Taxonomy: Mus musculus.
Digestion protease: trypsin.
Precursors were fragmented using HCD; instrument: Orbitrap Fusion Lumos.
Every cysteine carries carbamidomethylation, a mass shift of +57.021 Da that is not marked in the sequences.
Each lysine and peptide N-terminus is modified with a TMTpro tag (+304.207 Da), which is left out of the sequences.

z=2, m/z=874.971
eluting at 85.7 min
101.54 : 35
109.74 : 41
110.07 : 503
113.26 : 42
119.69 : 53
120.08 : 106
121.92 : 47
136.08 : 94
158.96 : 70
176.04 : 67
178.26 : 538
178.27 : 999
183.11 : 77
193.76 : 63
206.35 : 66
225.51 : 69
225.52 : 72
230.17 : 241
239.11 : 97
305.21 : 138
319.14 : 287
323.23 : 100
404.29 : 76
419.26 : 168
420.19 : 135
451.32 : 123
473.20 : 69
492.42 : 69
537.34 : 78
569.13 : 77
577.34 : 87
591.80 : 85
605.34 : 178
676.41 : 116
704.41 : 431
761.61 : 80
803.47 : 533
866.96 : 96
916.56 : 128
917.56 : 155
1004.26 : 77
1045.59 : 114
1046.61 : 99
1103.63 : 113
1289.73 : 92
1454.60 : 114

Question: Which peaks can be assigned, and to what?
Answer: 110.07 -> imm(H), 136.08 -> imm(Y), 305.21 -> intact tag, 319.14 -> y2, 419.26 -> b1, 420.19 -> y3, 577.34 -> a2, 605.34 -> b2, 676.41 -> a3, 704.41 -> b3, 803.47 -> b4, 916.56 -> b5, 1045.59 -> b6

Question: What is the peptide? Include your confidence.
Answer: NWVVLEGLNTHY
Conf.: 99%
Other possibilities: n/a

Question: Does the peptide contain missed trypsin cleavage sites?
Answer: No missed cleavages.

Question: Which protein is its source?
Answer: Large ribosomal subunit protein uL24m (Mrpl24, Q9CQ06), residues 84 to 95.

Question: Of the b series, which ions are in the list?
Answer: b1, b2, b3, b4, b5 and b6.